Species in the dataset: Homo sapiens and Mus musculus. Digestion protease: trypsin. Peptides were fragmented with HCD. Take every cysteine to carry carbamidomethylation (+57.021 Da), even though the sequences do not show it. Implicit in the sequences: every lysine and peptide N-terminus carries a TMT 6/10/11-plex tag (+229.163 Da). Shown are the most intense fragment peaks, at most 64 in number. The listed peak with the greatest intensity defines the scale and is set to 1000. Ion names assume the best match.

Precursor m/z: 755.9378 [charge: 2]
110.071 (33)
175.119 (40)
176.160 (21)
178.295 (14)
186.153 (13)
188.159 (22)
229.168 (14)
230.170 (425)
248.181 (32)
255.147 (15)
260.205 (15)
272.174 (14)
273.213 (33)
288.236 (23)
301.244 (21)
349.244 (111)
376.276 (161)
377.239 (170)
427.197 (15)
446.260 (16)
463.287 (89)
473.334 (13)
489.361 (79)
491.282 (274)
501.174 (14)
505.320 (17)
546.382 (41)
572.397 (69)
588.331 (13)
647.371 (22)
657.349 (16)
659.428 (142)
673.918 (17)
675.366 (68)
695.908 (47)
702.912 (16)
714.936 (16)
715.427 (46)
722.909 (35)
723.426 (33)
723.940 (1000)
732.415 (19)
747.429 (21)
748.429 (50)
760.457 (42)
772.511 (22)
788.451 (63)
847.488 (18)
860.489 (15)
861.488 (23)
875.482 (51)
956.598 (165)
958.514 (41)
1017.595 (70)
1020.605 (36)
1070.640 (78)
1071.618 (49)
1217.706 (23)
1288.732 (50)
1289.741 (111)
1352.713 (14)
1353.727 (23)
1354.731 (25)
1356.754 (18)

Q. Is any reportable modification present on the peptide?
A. Yes, the following: oxidation on M7.

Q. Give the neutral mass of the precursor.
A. 1509.861 Da, i.e. (m/z − 1.00728) × 2.

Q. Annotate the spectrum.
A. 376.276 = y1 | 489.361 = y2 | 723.426 = y4 | 1020.605 = y7 | 377.239 = b1 | 491.282 = b2 | 588.331 = b3 | 675.366 = b4 | 788.451 = b5 | 875.482 = b6 | 572.397 = y3-CH4SO | 659.428 = y4-CH4SO | 772.511 = y5-CH4SO | 956.598 = y7-CH4SO | 1070.640 = y8-CH4SO | 958.514 = b7-CH4SO | 349.244 = a1 | 463.287 = a2 | 647.371 = a4 | 760.457 = a5 | 847.488 = a6 | 723.940 = prec-CH4SO 2+ | 747.429 = prec-NH3 2+ | 230.170 = intact tag

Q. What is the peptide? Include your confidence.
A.
1. FNPSISM(+15.99)IK [0.99]